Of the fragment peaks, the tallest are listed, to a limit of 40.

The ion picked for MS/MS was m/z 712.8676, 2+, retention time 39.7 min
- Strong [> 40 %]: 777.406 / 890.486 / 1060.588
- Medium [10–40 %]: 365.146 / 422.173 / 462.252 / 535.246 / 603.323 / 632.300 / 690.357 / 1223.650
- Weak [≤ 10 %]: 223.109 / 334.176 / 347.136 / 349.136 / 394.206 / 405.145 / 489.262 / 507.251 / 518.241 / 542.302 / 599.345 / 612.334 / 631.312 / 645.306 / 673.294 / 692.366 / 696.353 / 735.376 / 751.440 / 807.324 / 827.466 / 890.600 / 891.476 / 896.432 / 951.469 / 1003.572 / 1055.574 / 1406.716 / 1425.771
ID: NSYGIISDISEVK [0.99]
Mods: none | Formula: C62H101N15O23 | Error: +0.8 ppm | Bond coverage: 7 of 12 | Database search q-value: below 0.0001 | Residues whose order the peaks leave open: N1-S2, D8-I9, S10-K13
Fragment assignments: 334.176: int(YGI), 347.136: b3-H2O, 365.146: b3, 405.145: b4-NH3, 422.173: b4, 462.252: y4, 535.246: b5, 603.323: y11-H2O++, 612.334: y11++, 631.312: b6-NH3, 690.357: y6, 735.376: b7, 777.406: y7, 890.486: y8, 1003.572: y9, 1060.588: y10, 1223.650: y11

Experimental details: The sample was taken from Flavobacterium johnsoniae. The proteins underwent trypsin digestion. Spectra were acquired on timsTOF Pro.